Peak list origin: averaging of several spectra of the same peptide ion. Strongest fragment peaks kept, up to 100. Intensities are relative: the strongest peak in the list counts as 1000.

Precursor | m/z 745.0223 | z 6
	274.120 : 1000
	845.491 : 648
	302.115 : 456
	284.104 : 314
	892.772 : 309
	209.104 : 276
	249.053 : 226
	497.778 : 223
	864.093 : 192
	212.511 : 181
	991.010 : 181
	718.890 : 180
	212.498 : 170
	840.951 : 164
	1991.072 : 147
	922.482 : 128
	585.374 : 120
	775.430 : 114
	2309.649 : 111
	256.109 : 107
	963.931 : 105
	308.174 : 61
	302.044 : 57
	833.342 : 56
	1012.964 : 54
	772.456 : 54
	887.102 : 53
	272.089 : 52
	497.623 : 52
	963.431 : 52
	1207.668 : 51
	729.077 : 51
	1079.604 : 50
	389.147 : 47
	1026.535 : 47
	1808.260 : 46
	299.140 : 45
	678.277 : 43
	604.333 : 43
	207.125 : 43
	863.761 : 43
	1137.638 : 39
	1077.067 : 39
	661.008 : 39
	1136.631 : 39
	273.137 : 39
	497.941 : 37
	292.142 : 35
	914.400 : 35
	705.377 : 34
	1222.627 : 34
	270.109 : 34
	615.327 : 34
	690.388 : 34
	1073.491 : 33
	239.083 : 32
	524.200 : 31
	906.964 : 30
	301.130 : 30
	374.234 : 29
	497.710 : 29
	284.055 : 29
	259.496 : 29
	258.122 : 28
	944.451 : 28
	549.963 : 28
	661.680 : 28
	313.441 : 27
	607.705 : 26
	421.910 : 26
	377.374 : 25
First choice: GSATLKDAC[+57.0215]N[+0.9840]EALRDWSGSYETAHYMLGTAAGPHPYPTIVR
Est. probability: 0.90
Next best: none found
Elemental formula: C195H294N54O63S2
Calculated monoisotopic mass: 4464.0903 Da
Explained intensity: 33%
Backbone bonds with an ion: 15 of 40
Protein match: Tryptophan synthase beta chain (trpB, P0A879)
Organism: Escherichia coli
Ions assigned: internal GPH 292.142 | b4-H2O 299.140 | internal DWS 389.147 | y5 585.374 | y11²⁺ 604.333 | y17³⁺ 615.327 | y18³⁺ 661.008 | y13²⁺ 690.388 | y14²⁺ 718.890 | y15²⁺ 775.430 | y16²⁺ 840.951 | y7 845.491 | y24³⁺ 863.761 | y25³⁺ 892.772 | y17²⁺ 922.482 | y18²⁺ 991.010 | y19²⁺ 1026.535 | y20²⁺ 1077.067 | y9 1079.604 | y10 1136.631 | y10 iso1 1137.638 | y11 1207.668

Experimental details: Source species: Escherichia coli. Peptide fragmentation: HCD.